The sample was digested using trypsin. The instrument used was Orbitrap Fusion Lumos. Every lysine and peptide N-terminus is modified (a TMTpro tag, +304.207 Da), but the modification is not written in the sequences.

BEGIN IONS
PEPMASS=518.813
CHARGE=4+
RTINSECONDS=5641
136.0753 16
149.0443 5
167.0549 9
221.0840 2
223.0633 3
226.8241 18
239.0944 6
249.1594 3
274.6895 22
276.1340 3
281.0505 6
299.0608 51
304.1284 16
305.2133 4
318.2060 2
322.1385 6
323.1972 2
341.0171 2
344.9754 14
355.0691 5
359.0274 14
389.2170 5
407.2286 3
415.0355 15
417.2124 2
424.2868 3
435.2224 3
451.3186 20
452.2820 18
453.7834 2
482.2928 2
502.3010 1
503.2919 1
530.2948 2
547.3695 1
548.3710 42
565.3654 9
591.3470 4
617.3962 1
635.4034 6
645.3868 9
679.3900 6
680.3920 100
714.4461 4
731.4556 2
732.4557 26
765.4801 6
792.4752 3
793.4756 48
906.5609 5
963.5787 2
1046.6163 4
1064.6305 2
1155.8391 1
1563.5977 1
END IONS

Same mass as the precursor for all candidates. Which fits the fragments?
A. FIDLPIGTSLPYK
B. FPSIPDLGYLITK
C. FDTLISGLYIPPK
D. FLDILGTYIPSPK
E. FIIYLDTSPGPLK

Answer: D (FLDILGTYIPSPK). Compare the matched b and y ions: 5 for A, 2 for B, 4 for C, 13 for D and 4 for E.

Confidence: 99%
What each peak is: 680.39 (b_3) | 793.48 (b_4) | 548.37 (y_2) | 732.46 (y_4) | 274.69 (y_2(2+)) | 451.32 (y_1) | 452.28 (b_1) | 136.08 (Y immonium) | 304.13 (int. GTY-H2O) | 565.37 (b_2) | 765.48 (a_4) | 635.40 (y_3) | 322.14 (int. GTY) | 906.56 (b_5) | 305.21 (tag ion) | 1046.62 (b_7-H2O) | 714.45 (y_4-H2O) | 424.29 (a_1) | 435.22 (int. LGTY) | 318.21 (y_3(2+)) | 963.58 (b_6) | 1064.63 (b_7) | 617.40 (y_3-H2O)